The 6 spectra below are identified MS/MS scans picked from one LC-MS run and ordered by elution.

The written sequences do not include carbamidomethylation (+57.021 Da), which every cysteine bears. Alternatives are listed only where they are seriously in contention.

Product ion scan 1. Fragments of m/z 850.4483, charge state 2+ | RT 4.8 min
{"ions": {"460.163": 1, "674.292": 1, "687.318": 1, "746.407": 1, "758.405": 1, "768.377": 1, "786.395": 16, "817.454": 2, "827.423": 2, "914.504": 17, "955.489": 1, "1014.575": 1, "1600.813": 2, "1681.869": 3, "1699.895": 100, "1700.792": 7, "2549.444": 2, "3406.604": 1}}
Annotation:
y6: 746.41
y7 +A: 817.45
y8 +P: 914.50
y14: 1600.81
b6: 687.32
b7 +V: 786.40
b7-18: 768.38
precursor: 1699.90
internal EDSQ: 460.16
Putative IDs:
1) VKEDSQVPATQTLQR [strong]
Share of listed intensity explained: 88%
Species: Mus musculus
Precursor neutral mass: 1698.882 Da

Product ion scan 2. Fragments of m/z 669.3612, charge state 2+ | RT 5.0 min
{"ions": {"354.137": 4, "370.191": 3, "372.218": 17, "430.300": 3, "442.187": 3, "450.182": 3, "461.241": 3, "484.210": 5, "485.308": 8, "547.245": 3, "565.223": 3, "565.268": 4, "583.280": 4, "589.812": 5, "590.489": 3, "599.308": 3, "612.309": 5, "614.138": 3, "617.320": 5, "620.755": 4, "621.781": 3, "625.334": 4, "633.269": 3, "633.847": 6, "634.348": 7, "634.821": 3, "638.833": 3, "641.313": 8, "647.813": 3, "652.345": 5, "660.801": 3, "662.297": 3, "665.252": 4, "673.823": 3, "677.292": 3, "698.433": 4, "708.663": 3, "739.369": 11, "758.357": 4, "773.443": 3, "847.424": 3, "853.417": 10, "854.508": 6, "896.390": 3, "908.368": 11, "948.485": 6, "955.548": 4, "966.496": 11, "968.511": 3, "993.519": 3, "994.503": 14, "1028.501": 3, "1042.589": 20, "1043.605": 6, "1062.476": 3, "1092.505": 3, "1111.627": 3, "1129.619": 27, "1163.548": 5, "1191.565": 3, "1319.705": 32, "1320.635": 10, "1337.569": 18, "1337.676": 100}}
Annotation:
y3 +PQK: 372.22
y4 +L: 485.31
y6 +VN: 698.43
y8 +VG: 854.51
y9 +T: 955.55
y10 +S: 1042.59
y11 +S: 1129.62
y12^2 +H: 633.85
b5: 484.21
b6 +V: 583.28
b8 +GV: 739.37
b8^2: 370.19
b9 +N: 853.42
b10 +L: 966.50
y11-18: 1111.63
y12-17^2: 625.33
b6-18: 565.27
b10-18: 948.49
y12^2 isotope: 634.35
Putative IDs:
1) AHSSTVGVNLPQK [very strong]
Share of listed intensity explained: 33%
Species: Mus musculus
Precursor neutral mass: 1336.708 Da

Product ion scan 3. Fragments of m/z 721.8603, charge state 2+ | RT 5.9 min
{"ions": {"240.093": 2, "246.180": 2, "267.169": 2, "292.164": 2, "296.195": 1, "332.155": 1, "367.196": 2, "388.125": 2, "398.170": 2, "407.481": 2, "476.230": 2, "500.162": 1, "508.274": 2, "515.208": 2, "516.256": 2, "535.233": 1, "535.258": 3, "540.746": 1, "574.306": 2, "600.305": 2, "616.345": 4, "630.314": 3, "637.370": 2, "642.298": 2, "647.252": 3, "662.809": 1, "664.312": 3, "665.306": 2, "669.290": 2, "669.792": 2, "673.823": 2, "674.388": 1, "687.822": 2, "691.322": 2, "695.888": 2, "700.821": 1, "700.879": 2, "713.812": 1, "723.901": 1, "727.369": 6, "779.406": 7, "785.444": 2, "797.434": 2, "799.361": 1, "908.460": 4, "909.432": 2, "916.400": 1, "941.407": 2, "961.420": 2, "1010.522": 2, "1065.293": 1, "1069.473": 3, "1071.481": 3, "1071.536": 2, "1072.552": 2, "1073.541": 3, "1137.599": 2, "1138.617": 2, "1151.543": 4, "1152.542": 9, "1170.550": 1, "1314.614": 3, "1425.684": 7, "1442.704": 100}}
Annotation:
y2 +VK: 246.18
y5 +NQQ: 616.35
y6 +Y: 779.41
y7 +E: 908.46
y9 +GW: 1151.54
y10 +Y: 1314.61
b2 +KY: 292.16
b4 +GW: 535.26
b5 +E: 664.31
b7 +YN: 941.41
b8 +Q: 1069.47
b8^2: 535.23
b3-17: 332.16
precursor: 1442.70
Putative IDs:
1) KYGWEYNQQVK [very strong]
Share of listed intensity explained: 56%
Species: Mus musculus
Precursor neutral mass: 1441.706 Da

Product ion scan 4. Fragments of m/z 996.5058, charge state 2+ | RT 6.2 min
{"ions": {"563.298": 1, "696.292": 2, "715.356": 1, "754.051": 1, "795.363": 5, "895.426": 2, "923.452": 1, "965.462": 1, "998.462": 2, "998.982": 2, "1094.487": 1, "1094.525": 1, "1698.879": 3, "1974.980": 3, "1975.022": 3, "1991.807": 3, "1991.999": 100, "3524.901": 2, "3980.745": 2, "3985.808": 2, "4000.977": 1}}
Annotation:
y5: 563.30
b6: 696.29
b7 +V: 795.36
b9 +VA: 965.46
b13^2: 715.36
b17^2: 923.45
precursor: 1992.00
Putative IDs:
1) TEAHQEVVAEVHVSTVEK [strong]
Share of listed intensity explained: 80%
Species: Mus musculus
Precursor neutral mass: 1990.997 Da

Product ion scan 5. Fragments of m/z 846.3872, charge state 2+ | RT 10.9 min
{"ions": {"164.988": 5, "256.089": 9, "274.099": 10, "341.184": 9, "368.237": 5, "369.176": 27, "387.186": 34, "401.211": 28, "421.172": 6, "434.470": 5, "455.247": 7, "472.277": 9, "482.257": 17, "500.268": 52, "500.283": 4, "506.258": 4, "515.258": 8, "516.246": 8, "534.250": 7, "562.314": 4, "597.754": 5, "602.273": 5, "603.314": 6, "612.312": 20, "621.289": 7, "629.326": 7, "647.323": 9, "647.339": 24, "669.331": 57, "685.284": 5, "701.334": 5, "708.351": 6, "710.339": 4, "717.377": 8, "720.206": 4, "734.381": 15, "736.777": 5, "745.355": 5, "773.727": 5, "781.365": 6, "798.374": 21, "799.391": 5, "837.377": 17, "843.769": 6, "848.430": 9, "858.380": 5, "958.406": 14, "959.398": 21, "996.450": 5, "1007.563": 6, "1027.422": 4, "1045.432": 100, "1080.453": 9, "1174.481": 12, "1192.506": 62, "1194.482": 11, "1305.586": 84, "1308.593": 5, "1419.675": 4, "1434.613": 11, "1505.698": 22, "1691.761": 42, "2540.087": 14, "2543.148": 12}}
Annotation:
y3 +PER: 401.21
y4 +N: 515.26
y5 +P: 612.31
y6 +G: 669.33
y7 +E: 798.37
y8 +C: 958.41
y9 +S: 1045.43
y10 +F: 1192.51
y11 +L: 1305.59
y13 +SI: 1505.70
b3 +DAS: 274.10
b4 +I: 387.19
b5 +L: 500.27
b6 +F: 647.34
b7 +S: 734.38
b10 +CEG: 1080.45
y9-18: 1027.42
y10-18: 1174.48
y12-17^2: 701.33
b3-18: 256.09
b4-18: 369.18
b5-18: 482.26
b6-18: 629.33
a5: 472.28
precursor-18^2: 837.38
precursor: 1691.76
Putative IDs:
1) DASILFSCEGPNPER [very strong]
Share of listed intensity explained: 73%
Species: Mus musculus
Precursor neutral mass: 1690.760 Da

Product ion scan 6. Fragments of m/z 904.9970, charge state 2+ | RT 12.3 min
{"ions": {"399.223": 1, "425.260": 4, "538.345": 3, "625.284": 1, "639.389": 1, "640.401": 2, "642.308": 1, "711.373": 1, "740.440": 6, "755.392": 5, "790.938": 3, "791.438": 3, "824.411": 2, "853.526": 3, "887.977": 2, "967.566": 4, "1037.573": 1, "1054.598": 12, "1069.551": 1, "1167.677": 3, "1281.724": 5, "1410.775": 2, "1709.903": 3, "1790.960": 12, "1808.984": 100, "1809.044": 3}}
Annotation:
y3 +HLR: 425.26
y4 +L: 538.35
y5 +T: 639.39
y6 +T: 740.44
y7 +L: 853.53
y8 +N: 967.57
y9 +S: 1054.60
y10 +L: 1167.68
y11 +N: 1281.72
y12 +E: 1410.78
y14^2 +GL: 790.94
y15 +E: 1709.90
b4: 399.22
b6 +EN: 642.31
b7 +L: 755.39
b10 +SNL: 1069.55
y9-17: 1037.57
b6-17: 625.28
b8-18: 824.41
precursor: 1808.98
y14^2 isotope: 791.44
Putative IDs:
1) VEGLENLSNLTTLHLR [very strong]
Share of listed intensity explained: 89%
Species: Mus musculus
Precursor neutral mass: 1807.979 Da

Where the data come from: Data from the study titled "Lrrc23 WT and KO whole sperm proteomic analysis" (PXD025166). Material from Mus musculus was analysed. Sperm lysed in 6 M urea, methanol-chloroform precipitation, Rapigest, DTT reduction, iodoacetamide alkylation, in-solution trypsin digestion, C18 tip cleanup; nanoLC C18 18-min gradient on timsTOF Pro, positive mode. Sample details: material: sperm; genotype: wild type; extract: urea lysate, trypsin digest. Proteolysis was carried out with trypsin. Tandem mass spectra were obtained on timsTOF Pro.